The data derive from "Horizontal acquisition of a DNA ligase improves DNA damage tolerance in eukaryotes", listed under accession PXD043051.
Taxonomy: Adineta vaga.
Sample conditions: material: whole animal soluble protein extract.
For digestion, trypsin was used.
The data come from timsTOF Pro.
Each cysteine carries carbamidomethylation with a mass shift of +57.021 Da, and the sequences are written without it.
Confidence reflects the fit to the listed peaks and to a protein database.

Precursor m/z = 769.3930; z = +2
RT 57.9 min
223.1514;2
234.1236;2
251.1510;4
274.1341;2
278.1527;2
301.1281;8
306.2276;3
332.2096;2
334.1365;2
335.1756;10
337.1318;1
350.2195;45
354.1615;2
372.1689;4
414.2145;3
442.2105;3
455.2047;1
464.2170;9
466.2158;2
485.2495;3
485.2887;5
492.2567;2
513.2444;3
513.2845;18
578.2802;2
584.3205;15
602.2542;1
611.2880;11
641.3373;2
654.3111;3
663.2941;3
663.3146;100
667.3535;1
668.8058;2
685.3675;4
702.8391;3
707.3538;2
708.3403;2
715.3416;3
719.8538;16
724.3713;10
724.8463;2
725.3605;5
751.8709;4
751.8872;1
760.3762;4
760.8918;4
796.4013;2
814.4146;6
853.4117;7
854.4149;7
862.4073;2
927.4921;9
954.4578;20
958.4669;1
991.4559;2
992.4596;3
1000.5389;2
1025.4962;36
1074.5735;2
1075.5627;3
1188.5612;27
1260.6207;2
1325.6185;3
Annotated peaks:
* 251.1510 = int(LH)
* 278.1527 = y2
* 301.1281 = int(HY)
* 332.2096 = b3-H2O
* 335.1756 = y3
* 350.2195 = b3
* 372.1689 = int(HYA)
* 414.2145 = int(LHY)
* 464.2170 = y4
* 485.2495 = int(LHYA)
* 485.2887 = a4
* 513.2845 = b4
* 584.3205 = b5
* 611.2880 = y5
* 654.3111 = y11-H2O++
* 663.3146 = y11++
* 667.3535 = b6-H2O
* 685.3675 = b6
* 719.8538 = y12++
* 724.3713 = y6
* 760.3762 = precursor-H2O++
* 796.4013 = b7-H2O
* 814.4146 = b7
* 853.4117 = y7
* 854.4149 = y7 isotope
* 927.4921 = b8
* 954.4578 = y8
* 1025.4962 = y9
* 1074.5735 = b9
* 1188.5612 = y10
* 1260.6207 = b11
* 1325.6185 = y11
Sequences that fit: {"VLHYATELFEGMK": "99%"}
Modifications: none
Formula: C71H108N16O20S
Error: +4.4 ppm
Cleavages seen: 11 of 12
Order taken from the database: M12-K13